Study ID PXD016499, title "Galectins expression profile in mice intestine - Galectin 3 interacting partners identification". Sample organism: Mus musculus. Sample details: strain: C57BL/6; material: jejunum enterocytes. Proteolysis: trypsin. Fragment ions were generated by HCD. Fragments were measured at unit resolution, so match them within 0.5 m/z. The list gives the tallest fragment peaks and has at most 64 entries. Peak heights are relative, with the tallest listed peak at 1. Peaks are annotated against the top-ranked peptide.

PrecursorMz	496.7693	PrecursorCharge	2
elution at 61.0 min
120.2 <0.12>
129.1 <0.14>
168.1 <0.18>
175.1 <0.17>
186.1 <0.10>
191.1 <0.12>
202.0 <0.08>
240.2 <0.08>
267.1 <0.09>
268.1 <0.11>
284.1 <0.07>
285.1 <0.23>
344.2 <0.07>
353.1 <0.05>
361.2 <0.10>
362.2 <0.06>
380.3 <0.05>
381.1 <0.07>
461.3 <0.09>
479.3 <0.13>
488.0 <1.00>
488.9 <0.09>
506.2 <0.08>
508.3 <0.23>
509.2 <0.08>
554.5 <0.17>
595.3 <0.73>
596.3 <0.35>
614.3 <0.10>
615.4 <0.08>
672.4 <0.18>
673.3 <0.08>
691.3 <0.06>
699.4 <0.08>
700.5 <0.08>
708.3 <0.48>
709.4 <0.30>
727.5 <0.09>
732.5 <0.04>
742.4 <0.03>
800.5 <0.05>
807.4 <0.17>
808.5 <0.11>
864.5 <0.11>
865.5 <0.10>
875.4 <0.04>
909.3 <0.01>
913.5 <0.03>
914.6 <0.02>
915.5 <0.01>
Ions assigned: y1 +R = 175.1, y4 +EGM(+15.99) = 508.3, y6 +SL = 708.3, y7 +R = 864.5, b2 +KR = 285.1, b5 +SLE = 614.3, y3-H2O = 361.2, y6-NH3 = 691.3, b7-H2O = 800.5, a3 = 344.2, prec-H2O++ = 488.0, y4 isotope = 509.2
Suggested sequence: KRSLEGM(+15.99)R
Estimated confidence: 98%
Calculated mass: 991.5233 Da | Mass error: +0.8 ppm | Share of listed intensity explained: 38% | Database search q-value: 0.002 | Taxon: Mus musculus | Order not shown by the fragments: S3-L4, G6-M7